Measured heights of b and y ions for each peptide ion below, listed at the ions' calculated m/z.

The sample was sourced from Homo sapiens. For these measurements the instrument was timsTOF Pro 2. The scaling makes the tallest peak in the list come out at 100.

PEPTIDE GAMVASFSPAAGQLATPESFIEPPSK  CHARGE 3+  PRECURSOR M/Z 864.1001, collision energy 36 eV
260.106 <30> (b3)
359.175 <51> (b4)
428.250 <100> (y4)
430.212 <65> (b5)
517.264 <14> (y9++)
557.293 <16> (y5)
565.790 <99> (y10++)
616.314 <80> (y11++)
664.312 <42> (b7)
670.377 <71> (y6)
751.344 <62> (b8)
904.477 <59> (y8)
920.478 <77> (y18++)
963.994 <80> (y19++)
990.471 <61> (b11)
1047.493 <30> (b12)
1130.573 <17> (y10)
1460.720 <22> (b16)

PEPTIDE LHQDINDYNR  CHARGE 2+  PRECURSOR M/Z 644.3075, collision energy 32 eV
379.209 <98> (b3)
452.225 <87> (y3)
794.379 <49> (y6)
909.406 <83> (y7)
1037.465 <100> (y8)

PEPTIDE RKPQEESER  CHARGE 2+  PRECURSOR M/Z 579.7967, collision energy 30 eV
510.315 <49> (b4)
520.236 <60> (y4)
639.357 <100> (b5)
768.400 <22> (b6)
777.337 <89> (y6)

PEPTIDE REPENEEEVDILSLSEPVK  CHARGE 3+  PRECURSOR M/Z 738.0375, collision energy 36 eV
280.158 <38> (y5++)
343.234 <34> (y3)
378.170 <26> (b6++)
436.758 <25> (y8++)
442.691 <22> (b7++)
507.212 <47> (b8++)
512.246 <45> (b4)
559.309 <78> (y5)
614.260 <39> (b10++)
626.289 <48> (b5)
670.802 <44> (b11++)
672.393 <33> (y6)
727.344 <44> (b12++)
729.390 <40> (y13++)
755.332 <66> (b6)
759.425 <100> (y7)
770.860 <20> (b13++)
872.509 <43> (y8)
884.374 <9> (b7)
985.593 <20> (y9)
1013.417 <25> (b8)
1100.620 <9> (y10)
1112.485 <31> (b9)
1227.512 <24> (b10)
1328.731 <20> (y12)

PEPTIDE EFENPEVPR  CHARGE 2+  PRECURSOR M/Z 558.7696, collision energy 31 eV
272.172 <31> (y2)
277.118 <30> (b2)
371.240 <33> (y3)
406.161 <8> (b3)
500.283 <13> (y4)
520.204 <3> (b4)
597.336 <100> (y5)
711.378 <44> (y6)
746.299 <17> (b6)
840.421 <28> (y7)
942.420 <8> (b8)
987.489 <9> (y8)

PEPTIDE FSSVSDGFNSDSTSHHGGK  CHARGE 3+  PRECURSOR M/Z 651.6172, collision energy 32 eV
235.108 <49> (b2)
261.156 <100> (y3)
322.140 <10> (b3)
398.215 <78> (y4)
421.208 <38> (b4)
508.240 <25> (b5)
535.274 <32> (y5)
563.747 <42> (y11++)
622.306 <35> (y6)
637.281 <53> (y12++)
665.792 <46> (y13++)
723.306 <25> (y14++)
723.353 <45> (y7)
766.822 <93> (y15++)
810.385 <35> (y8)
816.356 <91> (y16++)
859.872 <27> (y17++)
903.388 <42> (y18++)
903.869 <48> (b18++)
925.412 <10> (y9)
1012.444 <23> (y10)
1126.487 <21> (y11)

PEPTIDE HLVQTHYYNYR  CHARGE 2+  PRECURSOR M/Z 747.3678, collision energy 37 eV
350.219 <75> (b3)
579.325 <52> (b5)
716.384 <85> (b6)
915.411 <83> (y6)
1016.458 <100> (y7)

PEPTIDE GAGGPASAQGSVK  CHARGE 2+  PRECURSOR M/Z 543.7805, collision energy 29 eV
246.181 <68> (y2)
411.199 <65> (b6)
498.231 <61> (b7)
518.293 <36> (y5)
589.330 <57> (y6)
676.362 <100> (y7)
747.400 <16> (y8)
844.452 <54> (y9)